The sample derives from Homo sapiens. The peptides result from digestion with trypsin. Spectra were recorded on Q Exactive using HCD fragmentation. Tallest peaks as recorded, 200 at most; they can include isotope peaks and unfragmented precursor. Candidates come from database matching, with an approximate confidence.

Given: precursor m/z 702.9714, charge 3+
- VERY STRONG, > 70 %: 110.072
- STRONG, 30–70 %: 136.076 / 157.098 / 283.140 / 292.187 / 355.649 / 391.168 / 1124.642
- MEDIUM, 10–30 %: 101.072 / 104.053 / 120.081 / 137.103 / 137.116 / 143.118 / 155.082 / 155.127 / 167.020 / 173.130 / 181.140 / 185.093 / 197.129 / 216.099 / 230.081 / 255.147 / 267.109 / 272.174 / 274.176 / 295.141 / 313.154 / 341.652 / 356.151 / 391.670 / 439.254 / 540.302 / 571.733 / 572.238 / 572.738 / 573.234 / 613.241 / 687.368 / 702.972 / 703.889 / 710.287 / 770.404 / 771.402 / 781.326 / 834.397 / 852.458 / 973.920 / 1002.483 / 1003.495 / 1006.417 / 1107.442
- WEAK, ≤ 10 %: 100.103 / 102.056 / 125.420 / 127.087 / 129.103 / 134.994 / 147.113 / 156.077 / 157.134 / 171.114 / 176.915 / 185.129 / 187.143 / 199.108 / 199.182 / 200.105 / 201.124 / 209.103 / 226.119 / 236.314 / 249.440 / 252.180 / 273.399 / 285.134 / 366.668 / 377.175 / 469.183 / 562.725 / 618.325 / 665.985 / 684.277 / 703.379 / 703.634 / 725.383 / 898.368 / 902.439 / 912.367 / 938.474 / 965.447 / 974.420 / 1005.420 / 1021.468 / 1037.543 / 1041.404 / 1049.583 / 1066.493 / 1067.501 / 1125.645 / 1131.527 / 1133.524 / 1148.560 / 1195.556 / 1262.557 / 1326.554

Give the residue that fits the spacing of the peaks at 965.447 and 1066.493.
Delta = 101.046; match: threonine (T) (residue mass 101.048).

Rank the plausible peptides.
{"PSQMEHAMETMM(+15.99)FTFHK(+8.01)": "85%", "PSQMEHAMETM(+15.99)MFTFHK(+8.01)": "15%"}
Too few site-determining ions to place the modification firmly.

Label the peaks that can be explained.
101.072 -> Q immonium | 102.056 -> E immonium | 104.053 -> M immonium | 110.072 -> H immonium | 120.081 -> F immonium | 137.116 -> y1-H2O | 155.127 -> y1 | 157.098 -> a2 | 185.093 -> b2 | 209.103 -> int HA | 216.099 -> int SQ | 267.109 -> int EH | 274.176 -> y2-H2O | 285.134 -> int FH | 292.187 -> y2 | 295.141 -> b3-H2O | 313.154 -> b3 | 355.649 -> b6²⁺ | 356.151 -> b6²⁺ iso1 | 391.168 -> b7²⁺ | 391.670 -> b7²⁺ iso1 | 439.254 -> y3 | 469.183 -> int MEHA | 540.302 -> y4 | 562.725 -> b10-H2O²⁺ | 571.733 -> b10²⁺ | 573.234 -> b5 | 687.368 -> y5 | 702.972 -> p³⁺ | 710.287 -> b6 | 770.404 -> y6-CH4SO | 771.402 -> y6-CH4SO iso1 | 781.326 -> b7 | 834.397 -> y6 | 912.367 -> b8 | 965.447 -> y7 | 1005.420 -> y16²⁺ | 1041.404 -> b9 | 1066.493 -> y8 | 1067.501 -> y8 iso1 | 1326.554 -> y10

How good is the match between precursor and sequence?
A theoretical m/z of 702.9714 puts the error at +0.1 ppm.